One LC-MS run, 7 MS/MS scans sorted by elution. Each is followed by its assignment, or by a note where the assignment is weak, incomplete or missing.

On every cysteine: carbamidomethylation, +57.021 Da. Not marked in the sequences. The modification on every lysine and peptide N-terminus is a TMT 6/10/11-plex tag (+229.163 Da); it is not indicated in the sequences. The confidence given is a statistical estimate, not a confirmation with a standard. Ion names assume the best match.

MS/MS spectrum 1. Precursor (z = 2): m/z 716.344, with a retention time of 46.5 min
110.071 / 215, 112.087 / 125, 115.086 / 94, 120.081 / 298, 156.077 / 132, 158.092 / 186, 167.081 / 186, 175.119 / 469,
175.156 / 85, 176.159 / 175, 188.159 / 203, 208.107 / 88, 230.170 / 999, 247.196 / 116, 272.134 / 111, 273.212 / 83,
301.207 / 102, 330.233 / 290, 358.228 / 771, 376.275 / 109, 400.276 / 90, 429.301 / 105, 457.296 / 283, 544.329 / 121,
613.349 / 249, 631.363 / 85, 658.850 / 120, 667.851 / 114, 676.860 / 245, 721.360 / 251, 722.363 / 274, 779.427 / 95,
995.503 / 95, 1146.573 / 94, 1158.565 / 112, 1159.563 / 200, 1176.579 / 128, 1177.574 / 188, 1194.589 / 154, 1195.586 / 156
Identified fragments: 112.087: Imm-R-NH3; 120.081: Imm-F; 158.092: y1-NH3; 175.119: y1; 230.170: whole tag; 272.134: y2-NH3; 330.233: a1; 358.228: b1; 429.301: a2; 457.296: b2; 544.329: b3; 613.349: b4-H3PO4; 721.360: y6
Proposed peptides: {"QVSS[Phospho]PSFTNR": "90%"}
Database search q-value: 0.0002
Protein: Leucine zipper protein 1 (LUZP1, Q86V48)

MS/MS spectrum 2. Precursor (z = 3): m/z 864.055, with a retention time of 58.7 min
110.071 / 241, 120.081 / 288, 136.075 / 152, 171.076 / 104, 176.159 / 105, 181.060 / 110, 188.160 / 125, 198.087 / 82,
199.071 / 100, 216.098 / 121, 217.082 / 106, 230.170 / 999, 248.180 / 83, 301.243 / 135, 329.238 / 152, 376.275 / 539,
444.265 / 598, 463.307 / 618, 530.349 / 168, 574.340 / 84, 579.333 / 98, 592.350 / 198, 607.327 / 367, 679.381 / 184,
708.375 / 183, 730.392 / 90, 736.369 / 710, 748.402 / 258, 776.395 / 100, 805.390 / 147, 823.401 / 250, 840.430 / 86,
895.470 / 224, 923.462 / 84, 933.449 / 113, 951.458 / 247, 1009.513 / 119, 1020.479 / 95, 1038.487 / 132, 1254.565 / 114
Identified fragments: 120.081: Imm-F; 136.075: Imm-Y; 198.087: int(SQ-H2O); 199.071: int(ES-H2O); 216.098: int(SQ); 217.082: int(ES); 230.170: whole tag; 301.243: a1; 329.238: b1; 376.275: y1; 444.265: b2; 463.307: y2; 574.340: y3-H2O; 579.333: a3; 592.350: y3; 607.327: b3; 679.381: y4; 708.375: a4; 736.369: b4; 748.402: y5-H3PO4; 805.390: b5-H2O; 823.401: b5; 895.470: y6-H3PO4; 923.462: a6; 933.449: b6-H2O; 951.458: b6; 1009.513: y7-H3PO4; 1020.479: b7-H2O; 1038.487: b7; 1254.565: b9
Proposed peptides: {"VDYESQSTDTQNFS[Phospho]SESK": "95%"}
Protein: Insulin-like growth factor-binding protein 3 (IGFBP3, P17936)

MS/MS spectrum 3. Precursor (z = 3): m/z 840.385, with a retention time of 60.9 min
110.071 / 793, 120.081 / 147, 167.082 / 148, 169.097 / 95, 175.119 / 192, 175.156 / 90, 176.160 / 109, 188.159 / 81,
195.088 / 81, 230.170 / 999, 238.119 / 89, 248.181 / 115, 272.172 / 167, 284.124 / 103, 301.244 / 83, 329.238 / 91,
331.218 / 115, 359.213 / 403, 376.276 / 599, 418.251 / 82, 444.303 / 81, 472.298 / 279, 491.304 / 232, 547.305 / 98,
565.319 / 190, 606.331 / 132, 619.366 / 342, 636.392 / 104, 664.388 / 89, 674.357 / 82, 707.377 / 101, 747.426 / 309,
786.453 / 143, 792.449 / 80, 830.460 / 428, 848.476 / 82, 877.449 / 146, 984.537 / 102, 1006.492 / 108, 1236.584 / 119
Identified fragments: 110.071: Imm-H; 120.081: Imm-F; 195.088: int(GH); 230.170: whole tag; 331.218: a1; 359.213: b1; 376.276: y1; 444.303: a2; 472.298: b2; 491.304: y2; 606.331: y3; 619.366: b3; 707.377: y4; 747.426: b4; 830.460: b5-H2O; 848.476: b5; 877.449: y6-CH4SO; 984.537: b7-H2O; 1006.492: y7-CH4SO
Proposed peptides: {"ELFQTPGHT[Phospho]EESM[Oxidation]TDDK": "40%", "ELFQTPGHTEES[Phospho]M[Oxidation]TDDK": "35%", "ELFQT[Phospho]PGHTEESM[Oxidation]TDDK": "25%"}
Positional isomers that this scan does not fully resolve.
Protein: Proliferation marker protein Ki-67 (MKI67, P46013)

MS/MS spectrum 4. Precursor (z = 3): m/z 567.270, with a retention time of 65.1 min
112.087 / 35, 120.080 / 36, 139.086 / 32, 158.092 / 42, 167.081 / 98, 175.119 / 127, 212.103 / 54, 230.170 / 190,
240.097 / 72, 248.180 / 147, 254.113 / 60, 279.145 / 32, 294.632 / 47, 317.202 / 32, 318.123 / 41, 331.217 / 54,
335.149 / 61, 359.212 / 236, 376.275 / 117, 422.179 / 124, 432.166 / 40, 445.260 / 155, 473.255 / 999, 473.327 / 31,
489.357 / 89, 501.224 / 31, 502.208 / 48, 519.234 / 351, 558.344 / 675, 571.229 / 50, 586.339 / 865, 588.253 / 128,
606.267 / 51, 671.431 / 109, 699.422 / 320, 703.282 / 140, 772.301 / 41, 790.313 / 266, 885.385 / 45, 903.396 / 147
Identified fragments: 112.087: Imm-R-NH3; 158.092: y1-NH3; 175.119: y1; 230.170: whole tag; 294.632: y5-H3PO4^2+; 318.123: y2-NH3; 331.217: a1; 335.149: y2; 359.212: b1; 422.179: y3; 445.260: a2; 473.255: b2; 501.224: y4-H2O; 502.208: y4-NH3; 519.234: y4; 558.344: a3; 586.339: b3; 588.253: y5-H3PO4; 671.431: a4; 699.422: b4; 703.282: y6-H3PO4; 790.313: y7-H3PO4; 903.396: y8-H3PO4
Proposed peptides: {"ENLLLSDS[Phospho]PSCR": "95%"}
Protein: Rho-associated protein kinase 2 (ROCK2, O75116)

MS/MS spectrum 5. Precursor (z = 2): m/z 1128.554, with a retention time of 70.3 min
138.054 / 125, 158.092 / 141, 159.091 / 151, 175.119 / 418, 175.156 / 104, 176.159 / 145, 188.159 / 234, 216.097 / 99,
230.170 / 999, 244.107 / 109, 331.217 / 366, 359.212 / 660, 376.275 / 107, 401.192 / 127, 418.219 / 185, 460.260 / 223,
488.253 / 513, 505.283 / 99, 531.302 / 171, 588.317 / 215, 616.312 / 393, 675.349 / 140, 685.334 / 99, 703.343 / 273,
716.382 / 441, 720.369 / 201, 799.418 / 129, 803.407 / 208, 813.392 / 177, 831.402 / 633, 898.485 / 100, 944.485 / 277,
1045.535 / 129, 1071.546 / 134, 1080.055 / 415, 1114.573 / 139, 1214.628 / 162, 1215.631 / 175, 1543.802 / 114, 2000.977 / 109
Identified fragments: 158.092: y1-NH3; 159.091: Imm-W; 175.119: y1; 216.097: int(QS); 230.170: whole tag; 244.107: int(GW); 331.217: a1; 359.212: b1; 401.192: y3-NH3; 418.219: y3; 460.260: a2; 488.253: b2; 531.302: y4; 588.317: a3; 616.312: b3; 675.349: a4; 685.334: b4-H2O; 703.343: b4; 716.382: y6; 799.418: y7-H3PO4; 803.407: a5; 813.392: b5-H2O; 831.402: b5; 898.485: y8-H3PO4; 944.485: b6; 1045.535: b7; 1214.628: y11-H3PO4; 1215.631: y11-H3PO4 isotope
Proposed peptides: {"EEQSQITSQVT[Phospho]GQIGWR": "90%"}
Protein: AP-2 complex subunit mu (AP2M1, Q96CW1)

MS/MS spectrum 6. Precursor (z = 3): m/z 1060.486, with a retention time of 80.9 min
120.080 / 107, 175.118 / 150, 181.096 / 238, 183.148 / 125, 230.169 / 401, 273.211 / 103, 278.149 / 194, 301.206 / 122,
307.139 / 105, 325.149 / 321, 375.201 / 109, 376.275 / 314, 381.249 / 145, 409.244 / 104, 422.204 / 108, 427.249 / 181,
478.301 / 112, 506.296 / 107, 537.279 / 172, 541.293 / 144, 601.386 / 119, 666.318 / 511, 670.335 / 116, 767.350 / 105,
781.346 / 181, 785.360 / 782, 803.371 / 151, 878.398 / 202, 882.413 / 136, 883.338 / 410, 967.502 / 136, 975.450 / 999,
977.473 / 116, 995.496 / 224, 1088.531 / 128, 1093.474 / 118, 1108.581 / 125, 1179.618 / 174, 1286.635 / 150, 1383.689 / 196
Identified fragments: 120.080: Imm-F; 175.118: y1; 230.169: whole tag; 273.211: a1; 301.206: b1; 325.149: y6-NH3^2+; 409.244: int(PPTI); 427.249: b3-H3PO4; 506.296: int(PPPTI); 537.279: y5; 541.293: b4-H3PO4; 666.318: y6; 670.335: b5-H3PO4; 781.346: y7; 785.360: b6-H3PO4; 878.398: y8; 882.413: b7-H3PO4; 883.338: b6; 975.450: y9; 995.496: b8-H3PO4; 1088.531: y10; 1093.474: b8; 1108.581: b9-H3PO4; 1179.618: b10-H3PO4; 1286.635: y12; 1383.689: y13
Proposed peptides: {"AGS[Phospho]NEDPILAPSGT[Phospho]PPPTIPPDETFGGR": "75%", "AGS[Phospho]NEDPILAPS[Phospho]GTPPPTIPPDETFGGR": "25%"}
Positional isomers that this scan does not fully resolve.
Protein: Proline-, glutamic acid- and leucine-rich protein 1 (PELP1, Q8IZL8)

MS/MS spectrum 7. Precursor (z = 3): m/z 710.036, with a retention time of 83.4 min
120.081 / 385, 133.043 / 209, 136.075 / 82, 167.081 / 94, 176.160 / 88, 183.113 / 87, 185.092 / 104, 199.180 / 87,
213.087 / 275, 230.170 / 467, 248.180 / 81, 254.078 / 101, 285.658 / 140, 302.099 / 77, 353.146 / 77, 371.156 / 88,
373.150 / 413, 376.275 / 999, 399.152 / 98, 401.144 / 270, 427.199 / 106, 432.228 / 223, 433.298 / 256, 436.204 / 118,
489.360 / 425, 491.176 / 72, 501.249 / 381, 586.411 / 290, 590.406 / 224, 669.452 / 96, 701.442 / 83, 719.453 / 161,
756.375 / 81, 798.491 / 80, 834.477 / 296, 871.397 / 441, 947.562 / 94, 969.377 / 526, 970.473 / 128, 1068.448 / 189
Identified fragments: 230.170: whole tag; 371.156: int(PTGD); 376.275: y1; 432.228: b2; 489.360: y2; 501.249: b3-H3PO4; 590.406: y3; 701.442: y4-H2O; 719.453: y4; 756.375: b6-H3PO4; 834.477: y5; 871.397: b7-H3PO4; 947.562: y6; 969.377: b7; 970.473: b8-H3PO4; 1068.448: b8
Proposed peptides: {"SDS[Phospho]PTGDVLLDETLK": "85%"}
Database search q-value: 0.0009
Protein: Golgi phosphoprotein 3-like (GOLPH3L, Q9H4A5)

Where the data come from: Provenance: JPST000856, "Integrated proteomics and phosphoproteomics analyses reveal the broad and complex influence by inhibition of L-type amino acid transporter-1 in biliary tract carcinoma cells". The origin of the sample is Homo sapiens. Conditions of this sample: strain: KKU-100; material: biliary tract cancer cells; extract: IMAC phosphopeptide enrichment. Proteins were digested with trypsin. Data were collected on Q Exactive.